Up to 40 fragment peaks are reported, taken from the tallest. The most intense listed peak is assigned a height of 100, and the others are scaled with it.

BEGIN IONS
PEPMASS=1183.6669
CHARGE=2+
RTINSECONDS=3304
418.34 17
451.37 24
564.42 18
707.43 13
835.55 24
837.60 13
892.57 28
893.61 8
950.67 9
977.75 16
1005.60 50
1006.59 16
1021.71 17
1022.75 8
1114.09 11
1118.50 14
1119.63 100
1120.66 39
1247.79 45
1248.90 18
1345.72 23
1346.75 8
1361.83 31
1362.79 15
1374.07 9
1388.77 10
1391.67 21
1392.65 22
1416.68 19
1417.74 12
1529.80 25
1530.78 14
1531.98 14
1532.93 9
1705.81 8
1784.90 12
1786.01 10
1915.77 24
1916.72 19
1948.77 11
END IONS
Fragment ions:
451.37 → y(1)
564.42 → y(2)
837.60 → y(5)
950.67 → y(6)
1021.71 → y(7)
1247.79 → y(9)
1361.83 → y(10)
1531.98 → y(12)
418.34 → b(1)
707.43 → b(3)
835.55 → b(4)
892.57 → b(5)
1005.60 → b(6)
1119.63 → b(7)
1345.72 → b(9)
1416.68 → b(10)
1529.80 → b(11)
1784.90 → b(14)-H2O
1388.77 → a(10)
893.61 → b(5) iso1
1006.59 → b(6) iso1
1022.75 → y(7) iso1
1120.66 → b(7) iso1
1248.90 → y(9) iso1
1346.75 → b(9) iso1
1362.79 → y(10) iso1
1417.74 → b(10) iso1
1530.78 → b(11) iso1
1532.93 → y(12) iso1
1786.01 → b(14)-H2O iso1
Assignment: [iTRAQ8plex]-LC[Carbamidomethyl]EQGINPEALSSVIK[iTRAQ8plex] - high, 99%
Modified residues: an iTRAQ 8-plex tag on the N-terminus, carbamidomethylation on C2 and an iTRAQ 8-plex tag on K16
Calculated mass: 2365.3137 Da
Matched intensity: 81%
Cleavages seen: 11 of 15
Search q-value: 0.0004
Source protein: Mitotic spindle organizing protein 1 (Mzt1, A0A8I5ZZ71)
Protein positions: 47-62
Precursor neutral mass: 2365.319 Da
Order not fixed by the main ion series: C2-E3, P8-E9, S12-V14

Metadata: Sample organism: Rattus rattus. Sample conditions: material: INS-1E insulinoma cells; strain: INS-1E. The protease here was trypsin. Spectra from LTQ Orbitrap Velos, fragmentation method CID. Fragment masses are of low resolution, good to about 0.5 m/z.